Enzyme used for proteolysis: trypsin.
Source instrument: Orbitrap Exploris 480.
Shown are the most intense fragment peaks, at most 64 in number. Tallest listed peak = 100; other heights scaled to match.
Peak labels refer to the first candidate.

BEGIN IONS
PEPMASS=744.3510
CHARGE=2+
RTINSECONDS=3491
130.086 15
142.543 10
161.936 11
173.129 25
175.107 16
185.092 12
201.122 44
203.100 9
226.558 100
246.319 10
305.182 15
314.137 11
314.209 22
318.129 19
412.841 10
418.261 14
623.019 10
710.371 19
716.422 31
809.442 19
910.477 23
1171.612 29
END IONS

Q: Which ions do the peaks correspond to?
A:
y3 +GTK	305.18
y4 +L	418.26
y6 +YE	710.37
y7 +V	809.44
y8 +T	910.48
b2 +TT	203.10
b3 +D	318.13
y1-NH3	130.09
b2-H2O	185.09
a2	175.11

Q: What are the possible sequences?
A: TTDMETVYELGTK
Estimated confidence: 0.99

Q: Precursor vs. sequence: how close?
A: Against the calculated m/z of 744.3503, the error is +0.9 ppm.

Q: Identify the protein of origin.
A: RuvB-like helicase (DAEQUDRAFT_699526, A0A165L4T0, Daedalea quercina), residues 163 to 175 (shared; other genes: 1).

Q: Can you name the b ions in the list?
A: b2 and b3.